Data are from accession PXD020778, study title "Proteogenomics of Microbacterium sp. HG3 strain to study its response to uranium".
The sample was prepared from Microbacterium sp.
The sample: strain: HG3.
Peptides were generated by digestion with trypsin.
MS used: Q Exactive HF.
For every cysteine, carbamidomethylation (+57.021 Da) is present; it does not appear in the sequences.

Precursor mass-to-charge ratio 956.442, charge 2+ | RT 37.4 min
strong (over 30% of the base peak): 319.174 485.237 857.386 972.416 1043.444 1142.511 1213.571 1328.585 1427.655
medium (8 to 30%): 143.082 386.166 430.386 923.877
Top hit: AAVDGAVDAVADGASAHDSGR, high, 90%
Elemental formula: C76H122N26O32
Monoisotopic mass: 1910.8718 Da
Explained intensity: 83%
Bonds covered: 8 of 20
Observed mass: 1910.869 Da
Order taken from the database: V3-A6, D8-A9, G13-D18, S19-R21
Annotation: 143.08 b2, 319.17 y3, 485.24 b6, 857.39 y9, 972.42 y10, 1043.44 y11, 1142.51 y12, 1328.59 y14, 1427.66 y15